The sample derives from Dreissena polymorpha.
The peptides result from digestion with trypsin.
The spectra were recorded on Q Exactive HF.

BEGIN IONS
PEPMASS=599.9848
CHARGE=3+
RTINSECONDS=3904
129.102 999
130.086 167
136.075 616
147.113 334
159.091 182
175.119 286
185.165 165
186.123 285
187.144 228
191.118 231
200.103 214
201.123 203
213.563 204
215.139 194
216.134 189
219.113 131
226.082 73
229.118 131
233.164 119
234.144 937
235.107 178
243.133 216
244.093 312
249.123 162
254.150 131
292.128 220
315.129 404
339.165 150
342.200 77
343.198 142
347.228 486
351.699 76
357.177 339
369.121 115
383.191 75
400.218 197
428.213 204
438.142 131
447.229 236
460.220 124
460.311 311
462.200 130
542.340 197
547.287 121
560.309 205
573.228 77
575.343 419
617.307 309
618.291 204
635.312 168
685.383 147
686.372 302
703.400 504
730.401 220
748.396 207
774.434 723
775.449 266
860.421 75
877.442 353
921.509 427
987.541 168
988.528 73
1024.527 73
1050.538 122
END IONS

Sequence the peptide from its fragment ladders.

The precursor sits at m/z 599.9848 with charge 3+, so the neutral mass is 1796.933 Da.

y-ion series, C-terminus onward, starting at 19.018 (water plus a proton):
y1 147.113: +128.095 = K
y2 234.144: +87.031 = S
y3 347.228: +113.084 = L/I
y4 460.311: +113.083 = L/I
y5 575.343: +115.032 = D
y6 703.400: +128.057 = Q
y7 774.434: +71.034 = A
y8 921.509: +147.075 = F
y9 1050.538: +129.029 = E
Step from the final y ion to the whole peptide (MH+): 747.40 = unidentified residues

The b ladder begins at 1.007 (a proton) and is read from the N-terminus:
b2 186.123: +185.116 = tentatively G + K, order unknown
b? 635.312: +449.189 = unidentified residues
b? 748.396: +113.084 = L/I
b? 877.442: +129.046 = E

What the steps support is (185.116 Da)(449.189 Da)LEFAQDLLSK; they leave the rest open. Read L as L or I.

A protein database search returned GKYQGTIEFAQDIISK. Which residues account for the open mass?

185.116: GK, 185.116 by calculation
449.189: YQGT, 449.191 by calculation
Peptide mass: 1796.931 Da (calculated).

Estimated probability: 0.99
Peak labels: 147.113 [y1], 234.144 [y2], 347.228 [y3], 460.311 [y4], 575.343 [y5], 703.400 [y6], 774.434 [y7], 921.509 [y8], 1050.538 [y9], 186.123 [b2], 635.312 [b6], 748.396 [b7], 877.442 [b8], 129.102 [y1-H2O], 130.086 [y1-NH3], 216.134 [y2-H2O], 685.383 [y6-H2O], 686.372 [y6-NH3], 343.198 [y6-H2O²⁺], 460.220 [b4-NH3], 617.307 [b6-H2O], 618.291 [b6-NH3], 860.421 [b8-NH3], 187.144 [internal TI-CO], 191.118 [internal FA-CO], 200.103 [internal AQ], 201.123 [internal IS], 215.139 [internal TI], 219.113 [internal FA], 229.118 [internal DI], 243.133 [internal IE], 244.093 [internal QD], 292.128 [internal YQ], 315.129 [internal AQD], 342.200 [internal DII], 357.177 [internal QDI], 400.218 [internal QGTI], 428.213 [internal AQDI], 462.200 [internal FAQD], 136.075 [imm(Y)]